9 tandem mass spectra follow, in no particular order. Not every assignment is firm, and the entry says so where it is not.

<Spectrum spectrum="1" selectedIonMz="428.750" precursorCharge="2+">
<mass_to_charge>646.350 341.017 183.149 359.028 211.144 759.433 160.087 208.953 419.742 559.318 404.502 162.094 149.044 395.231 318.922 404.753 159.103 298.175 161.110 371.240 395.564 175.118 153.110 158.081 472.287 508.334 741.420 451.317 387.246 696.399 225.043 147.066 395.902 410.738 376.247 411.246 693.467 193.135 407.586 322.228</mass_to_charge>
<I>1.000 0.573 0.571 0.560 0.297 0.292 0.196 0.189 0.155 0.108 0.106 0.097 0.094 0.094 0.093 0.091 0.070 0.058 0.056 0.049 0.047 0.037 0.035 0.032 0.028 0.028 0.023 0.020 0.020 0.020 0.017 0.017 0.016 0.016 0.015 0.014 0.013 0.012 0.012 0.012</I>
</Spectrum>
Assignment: no confident match

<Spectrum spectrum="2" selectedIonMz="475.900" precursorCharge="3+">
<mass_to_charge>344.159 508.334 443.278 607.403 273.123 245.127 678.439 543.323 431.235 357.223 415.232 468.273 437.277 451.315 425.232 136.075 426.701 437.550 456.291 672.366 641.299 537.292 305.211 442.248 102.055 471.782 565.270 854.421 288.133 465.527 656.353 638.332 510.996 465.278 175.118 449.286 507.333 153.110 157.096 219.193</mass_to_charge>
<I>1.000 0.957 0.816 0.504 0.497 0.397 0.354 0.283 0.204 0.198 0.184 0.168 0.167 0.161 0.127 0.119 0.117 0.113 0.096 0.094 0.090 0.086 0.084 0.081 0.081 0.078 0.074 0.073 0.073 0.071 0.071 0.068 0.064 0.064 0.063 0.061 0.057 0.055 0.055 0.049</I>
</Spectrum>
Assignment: (itraq8)-YSTESVLS(ph)R
How sure: likely
What each peak is:
175.118: y1
641.299: y5
468.273: b1
656.353: b3
357.223: y3-H3PO4
456.291: y4-H3PO4
543.323: y5-H3PO4
672.366: y6-H3PO4
537.292: b2-H2O
854.421: b5-H2O
102.055: immonium E
136.075: immonium Y
305.211: cleaved tag

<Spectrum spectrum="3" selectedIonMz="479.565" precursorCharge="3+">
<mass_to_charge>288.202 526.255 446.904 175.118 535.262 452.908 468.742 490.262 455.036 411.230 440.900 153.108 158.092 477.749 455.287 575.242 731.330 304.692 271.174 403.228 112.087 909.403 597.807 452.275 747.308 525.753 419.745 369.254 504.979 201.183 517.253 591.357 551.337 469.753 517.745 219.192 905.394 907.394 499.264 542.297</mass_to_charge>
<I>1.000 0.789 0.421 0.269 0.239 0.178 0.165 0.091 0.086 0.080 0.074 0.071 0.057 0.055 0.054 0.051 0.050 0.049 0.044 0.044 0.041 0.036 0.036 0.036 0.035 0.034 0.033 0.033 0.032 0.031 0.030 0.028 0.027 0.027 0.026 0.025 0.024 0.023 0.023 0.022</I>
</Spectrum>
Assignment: (itraq8)-FRSGS(ph)DDIR
How sure: likely
Also possible: (itraq8)-FRS(ph)GSDDIR - unlikely
The fragments leave the site open.
Taxon: Phaeodactylum tricornutum
What each peak is, taking the likeliest candidate:
175.118: y1
288.202: y2
403.228: y3
452.275: b1
304.692: b2 2+
575.242: b7 2+
158.092: y1-NH3
271.174: y2-NH3
731.330: y7-H3PO4
591.357: b2-NH3
411.230: b5-H3PO4 2+
468.742: b6-H3PO4 2+
526.255: b7-H3PO4 2+
446.904: p-H3PO4 3+
112.087: immonium R-NH3

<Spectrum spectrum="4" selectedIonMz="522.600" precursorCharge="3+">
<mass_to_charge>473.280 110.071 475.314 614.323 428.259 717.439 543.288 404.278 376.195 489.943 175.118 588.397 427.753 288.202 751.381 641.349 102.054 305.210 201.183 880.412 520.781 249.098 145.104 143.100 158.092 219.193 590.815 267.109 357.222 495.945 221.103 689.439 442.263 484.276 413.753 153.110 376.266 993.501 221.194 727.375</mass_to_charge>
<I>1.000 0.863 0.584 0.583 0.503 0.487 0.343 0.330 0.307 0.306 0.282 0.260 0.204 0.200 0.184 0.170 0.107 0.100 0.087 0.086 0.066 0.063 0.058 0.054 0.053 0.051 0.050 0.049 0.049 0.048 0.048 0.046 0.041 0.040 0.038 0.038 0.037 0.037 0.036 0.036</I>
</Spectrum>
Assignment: (itraq8)-VALEHADAS(ph)IR
How sure: probable
Formula: C57[13C]7H109N19[15N]O23P | Monoisotopic mass: 1564.7917 Da | Share of listed intensity explained: 77% | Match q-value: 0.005 | Taxon: Phaeodactylum tricornutum | Order taken from the database: A6-D7, A8-S9
What each peak is:
175.118: y1
288.202: y2
404.278: b1
475.314: b2
588.397: b3
717.439: b4
427.753: b5 2+
520.781: b7 2+
158.092: y1-NH3
357.222: y3-H3PO4
428.259: y4-H3PO4
543.288: y5-H3PO4
614.323: y6-H3PO4
751.381: y7-H3PO4
376.195: y7-H3PO4 2+
880.412: y8-H3PO4
993.501: y9-H3PO4
590.815: b9-H3PO4 2+
489.943: p-H3PO4 3+
249.098: int. EH-H2O
267.109: int. EH
102.054: immonium E
110.071: immonium H
305.210: cleaved tag

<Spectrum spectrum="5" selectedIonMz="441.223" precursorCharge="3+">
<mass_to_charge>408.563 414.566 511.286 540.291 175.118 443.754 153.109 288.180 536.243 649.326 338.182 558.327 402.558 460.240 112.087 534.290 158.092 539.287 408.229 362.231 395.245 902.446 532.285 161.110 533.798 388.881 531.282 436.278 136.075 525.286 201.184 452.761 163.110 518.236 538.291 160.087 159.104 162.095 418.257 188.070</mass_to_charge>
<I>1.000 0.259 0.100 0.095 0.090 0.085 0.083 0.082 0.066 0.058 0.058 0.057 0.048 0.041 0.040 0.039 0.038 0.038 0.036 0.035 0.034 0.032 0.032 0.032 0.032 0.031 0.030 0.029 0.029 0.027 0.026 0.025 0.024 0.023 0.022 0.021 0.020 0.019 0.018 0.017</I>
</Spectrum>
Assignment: (itraq8)-GGRLES(ph)YR
How sure: unlikely
What each peak is:
175.118: y1
338.182: y2
362.231: b1
288.180: b3 2+
158.092: y1-NH3
536.243: y4-H3PO4
649.326: y5-H3PO4
558.327: b3-NH3
443.754: b6-H3PO4 2+
525.286: b7-H3PO4 2+
408.563: p-H3PO4 3+
112.087: immonium R-NH3
136.075: immonium Y

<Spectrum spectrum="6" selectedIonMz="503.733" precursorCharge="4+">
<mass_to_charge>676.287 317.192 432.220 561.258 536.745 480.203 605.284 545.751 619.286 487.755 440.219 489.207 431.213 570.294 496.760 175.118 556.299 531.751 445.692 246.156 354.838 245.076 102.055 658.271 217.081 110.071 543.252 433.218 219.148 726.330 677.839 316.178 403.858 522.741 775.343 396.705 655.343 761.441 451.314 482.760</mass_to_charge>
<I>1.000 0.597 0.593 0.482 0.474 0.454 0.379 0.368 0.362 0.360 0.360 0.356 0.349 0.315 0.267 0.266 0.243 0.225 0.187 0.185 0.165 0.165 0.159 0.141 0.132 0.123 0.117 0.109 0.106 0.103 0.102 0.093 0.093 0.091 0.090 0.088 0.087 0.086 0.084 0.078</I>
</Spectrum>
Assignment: (itraq8)-GS(ph)SHHSLFVDEDAAR
How sure: possible
Also possible: (itraq8)-GSS(ph)HHSLFVDEDAAR - possible
The fragments leave the site open.
Taxon: Phaeodactylum tricornutum
What each peak is, taking the likeliest candidate:
175.118: y1
246.156: y2
317.192: y3
432.220: y4
561.258: y5
676.287: y6
775.343: y7
445.692: b5 2+
489.207: b6 2+
545.751: b7 2+
619.286: b8 2+
726.330: b10 2+
543.252: y5-H2O
658.271: y6-H2O
655.343: b4-H3PO4
396.705: b5-H3PO4 2+
440.219: b6-H3PO4 2+
480.203: b6-H2O 2+
496.760: b7-H3PO4 2+
536.745: b7-H2O 2+
570.294: b8-H3PO4 2+
217.081: int. DE-CO
245.076: int. DE
102.055: immonium E
110.071: immonium H

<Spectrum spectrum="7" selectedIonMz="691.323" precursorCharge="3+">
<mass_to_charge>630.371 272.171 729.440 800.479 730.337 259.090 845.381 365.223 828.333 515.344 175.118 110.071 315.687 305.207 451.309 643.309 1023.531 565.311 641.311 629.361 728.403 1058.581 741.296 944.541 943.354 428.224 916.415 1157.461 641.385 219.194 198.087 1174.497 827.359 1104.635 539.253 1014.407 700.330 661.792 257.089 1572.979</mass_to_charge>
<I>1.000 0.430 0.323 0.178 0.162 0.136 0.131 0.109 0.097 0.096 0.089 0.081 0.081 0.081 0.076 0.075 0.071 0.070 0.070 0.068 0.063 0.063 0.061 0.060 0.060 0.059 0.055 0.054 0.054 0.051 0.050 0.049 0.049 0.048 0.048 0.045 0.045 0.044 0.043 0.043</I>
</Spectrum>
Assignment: (itraq8)-PLDVASGNADSSQSS(ph)PR
How sure: probable
Also possible: (itraq8)-PLDVASGNADSSQS(ph)SPR - unlikely
The fragments leave the site open.
Formula: C74[13C]7H135N25[15N]O35P | Monoisotopic mass: 2070.9526 Da | Share of listed intensity explained: 68% | Taxon: Phaeodactylum tricornutum | Order taken from the database: P1-L2, S6-G7, S12-S15
What each peak is, taking the likeliest candidate:
175.118: y1
272.171: y2
741.296: y6
828.333: y7
943.354: y8
1014.407: y9
515.344: b2
630.371: b3
729.440: b4
800.479: b5
944.541: b7
1058.581: b8
428.224: y4-H3PO4
643.309: y6-H3PO4
730.337: y7-H3PO4
845.381: y8-H3PO4
916.415: y9-H3PO4
1174.497: y12-H3PO4

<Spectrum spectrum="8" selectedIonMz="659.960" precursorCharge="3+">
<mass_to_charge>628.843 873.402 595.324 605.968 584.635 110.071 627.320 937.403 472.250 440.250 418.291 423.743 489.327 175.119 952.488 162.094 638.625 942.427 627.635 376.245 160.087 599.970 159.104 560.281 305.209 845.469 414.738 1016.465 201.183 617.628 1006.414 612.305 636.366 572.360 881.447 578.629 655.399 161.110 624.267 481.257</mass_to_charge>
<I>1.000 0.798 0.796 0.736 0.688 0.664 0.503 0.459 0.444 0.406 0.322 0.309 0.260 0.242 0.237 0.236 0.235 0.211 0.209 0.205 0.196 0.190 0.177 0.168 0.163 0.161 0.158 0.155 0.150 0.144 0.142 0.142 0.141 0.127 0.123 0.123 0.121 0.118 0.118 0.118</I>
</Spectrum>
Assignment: (itraq8)-LAM(ox)THS(ph)PSEGSM(ox)ASR
How sure: probable
Formula: C69[13C]7H129N23[15N]O31PS2 | Monoisotopic mass: 1976.8640 Da | Share of listed intensity explained: 34% | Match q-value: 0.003 | Order taken from the database: T4-S6, P7-E9, G10-S14
What each peak is:
175.119: y1
624.267: y6
937.403: y9
418.291: b1
489.327: b2
636.366: b3
873.402: y9-CH4SO
1006.414: y10-H3PO4
472.250: b6-H3PO4 2+
638.625: p-CH4SO 3+
110.071: immonium H
305.209: cleaved tag

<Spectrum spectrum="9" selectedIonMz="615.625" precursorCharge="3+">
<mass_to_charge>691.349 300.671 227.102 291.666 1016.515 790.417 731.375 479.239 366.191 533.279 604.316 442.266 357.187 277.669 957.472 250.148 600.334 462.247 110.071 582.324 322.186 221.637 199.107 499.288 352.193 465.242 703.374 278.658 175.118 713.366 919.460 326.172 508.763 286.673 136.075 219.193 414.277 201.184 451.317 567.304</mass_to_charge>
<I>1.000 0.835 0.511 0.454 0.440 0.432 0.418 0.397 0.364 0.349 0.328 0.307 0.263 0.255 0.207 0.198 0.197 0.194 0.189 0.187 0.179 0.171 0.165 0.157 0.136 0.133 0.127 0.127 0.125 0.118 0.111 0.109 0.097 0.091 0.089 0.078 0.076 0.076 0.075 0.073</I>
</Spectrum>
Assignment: (itraq8)-HGTMPEVSAAAS(ph)FR
How sure: confident
Formula: C69[13C]7H122N22[15N]O26PS | Monoisotopic mass: 1843.8595 Da | Share of listed intensity explained: 86% | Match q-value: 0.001 | Taxon: Phaeodactylum tricornutum | Order taken from the database: P5-E6, V7-S12
What each peak is:
175.118: y1
322.186: y2
442.266: b1
221.637: b1 2+
499.288: b2
250.148: b2 2+
600.334: b3
300.671: b3 2+
731.375: b4
366.191: b4 2+
957.472: b6
479.239: b6 2+
462.247: y4-H3PO4
533.279: y5-H3PO4
604.316: y6-H3PO4
691.349: y7-H3PO4
790.417: y8-H3PO4
919.460: y9-H3PO4
1016.515: y10-H3PO4
508.763: y10-H3PO4 2+
582.324: b3-H2O
291.666: b3-H2O 2+
713.366: b4-H2O
357.187: b4-H2O 2+
414.277: a1
199.107: int. PE-CO
227.102: int. PE
110.071: immonium H

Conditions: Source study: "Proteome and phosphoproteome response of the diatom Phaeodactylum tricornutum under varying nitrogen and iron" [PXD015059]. Origin (species): Phaeodactylum tricornutum. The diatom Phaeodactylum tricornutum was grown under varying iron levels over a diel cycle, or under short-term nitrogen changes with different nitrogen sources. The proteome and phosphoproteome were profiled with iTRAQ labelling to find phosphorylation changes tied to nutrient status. The digest was prepared with trypsin. Mass spectrometer used: LTQ Orbitrap Velos.